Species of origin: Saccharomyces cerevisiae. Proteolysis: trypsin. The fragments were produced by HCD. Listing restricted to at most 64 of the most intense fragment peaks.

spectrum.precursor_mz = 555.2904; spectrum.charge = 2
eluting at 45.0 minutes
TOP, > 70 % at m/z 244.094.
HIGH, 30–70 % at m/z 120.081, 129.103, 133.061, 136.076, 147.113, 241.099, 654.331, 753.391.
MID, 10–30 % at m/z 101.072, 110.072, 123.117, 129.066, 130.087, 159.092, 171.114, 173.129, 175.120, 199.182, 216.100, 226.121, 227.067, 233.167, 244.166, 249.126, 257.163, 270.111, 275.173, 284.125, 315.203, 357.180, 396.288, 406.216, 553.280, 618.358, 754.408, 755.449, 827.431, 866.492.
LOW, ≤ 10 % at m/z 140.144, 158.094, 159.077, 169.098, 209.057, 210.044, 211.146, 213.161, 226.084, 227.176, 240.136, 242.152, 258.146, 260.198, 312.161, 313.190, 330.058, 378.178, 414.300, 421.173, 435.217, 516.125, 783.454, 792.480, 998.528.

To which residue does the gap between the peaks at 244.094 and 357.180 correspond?
It works out to 113.086, which fits leucine or isoleucine (L/I) (residue mass 113.084).

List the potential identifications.
DQIVTFMQK
Reliability: almost certain

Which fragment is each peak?
- b2, 244.094
- imm F, 120.081
- y1, 147.113
- y1-H2O, 129.103
- y5, 654.331
- y6, 753.391
- imm Q, 101.072
- y7, 866.492
- b2-NH3, 227.067
- y1-NH3, 130.087
- y2, 275.173
- y3, 406.216
- y4, 553.280
- a2, 216.100
- b3, 357.180
- y2-H2O, 257.163
- b2-H2O, 226.084
- y2-NH3, 258.146

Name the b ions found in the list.
b2 and b3.

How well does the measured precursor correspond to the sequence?
The error is +6.8 ppm relative to the theoretical m/z of 555.2866.